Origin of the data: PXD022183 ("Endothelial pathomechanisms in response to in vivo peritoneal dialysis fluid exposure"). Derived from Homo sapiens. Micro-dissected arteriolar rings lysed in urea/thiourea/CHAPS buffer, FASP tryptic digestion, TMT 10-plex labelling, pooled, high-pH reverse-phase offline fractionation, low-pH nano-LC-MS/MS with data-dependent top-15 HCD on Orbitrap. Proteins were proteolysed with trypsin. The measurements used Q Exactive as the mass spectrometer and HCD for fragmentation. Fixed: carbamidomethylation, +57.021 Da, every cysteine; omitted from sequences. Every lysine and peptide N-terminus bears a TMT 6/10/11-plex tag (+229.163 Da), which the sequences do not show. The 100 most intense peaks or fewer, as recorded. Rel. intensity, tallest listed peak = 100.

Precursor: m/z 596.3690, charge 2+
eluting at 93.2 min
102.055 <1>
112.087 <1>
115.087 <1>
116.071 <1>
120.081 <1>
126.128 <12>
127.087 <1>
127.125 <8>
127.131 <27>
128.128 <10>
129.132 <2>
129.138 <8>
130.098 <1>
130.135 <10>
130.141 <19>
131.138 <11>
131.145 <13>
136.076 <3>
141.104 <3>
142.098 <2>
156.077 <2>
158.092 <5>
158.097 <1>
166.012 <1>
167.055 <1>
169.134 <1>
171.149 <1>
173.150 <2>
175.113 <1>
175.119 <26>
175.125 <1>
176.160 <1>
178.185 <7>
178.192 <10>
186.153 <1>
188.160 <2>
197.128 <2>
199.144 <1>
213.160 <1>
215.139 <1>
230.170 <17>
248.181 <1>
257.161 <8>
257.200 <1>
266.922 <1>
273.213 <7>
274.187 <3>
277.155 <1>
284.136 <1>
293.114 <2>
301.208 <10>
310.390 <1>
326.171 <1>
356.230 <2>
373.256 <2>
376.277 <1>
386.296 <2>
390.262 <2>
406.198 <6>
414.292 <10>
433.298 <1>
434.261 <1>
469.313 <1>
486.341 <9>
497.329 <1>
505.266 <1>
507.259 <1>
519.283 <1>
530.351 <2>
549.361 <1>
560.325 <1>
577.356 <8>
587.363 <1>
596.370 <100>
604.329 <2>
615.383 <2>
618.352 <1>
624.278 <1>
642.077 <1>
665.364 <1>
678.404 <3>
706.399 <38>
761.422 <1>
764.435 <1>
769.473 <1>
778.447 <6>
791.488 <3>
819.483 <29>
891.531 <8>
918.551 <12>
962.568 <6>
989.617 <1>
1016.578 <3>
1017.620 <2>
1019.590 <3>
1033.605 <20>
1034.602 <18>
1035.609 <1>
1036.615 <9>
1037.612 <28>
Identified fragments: 596.370: precursor^2+, 706.399: b4, 819.483: b5, 127.131: reporter, 175.119: y1, 130.141: reporter, 230.170: tag ion, 131.145: reporter, 918.551: b6, 126.128: reporter, 131.138: reporter, 130.135: reporter, 128.128: reporter, 486.341: y4, 127.125: reporter, 577.356: b3, 129.138: reporter, 257.161: y2-NH3, 158.092: y1-NH3, 791.488: a5, 274.187: y2, 136.076: imm. Y, 678.404: a4, 373.256: y3, 1017.620: b7, 615.383: y5, 356.230: y3-NH3, 129.132: reporter, 587.363: precursor-H2O^2+, 549.361: a3, 112.087: imm. R-NH3, 469.313: y4-NH3, 102.055: imm. E
Candidate: YALEIVVR
Confidence in the match: outside chance
Alternatives: YAELIVVR (outside chance); AYELIVVR (outside chance)
Two adjacent residues could be the other way round.
Neutral mass: 1190.723 Da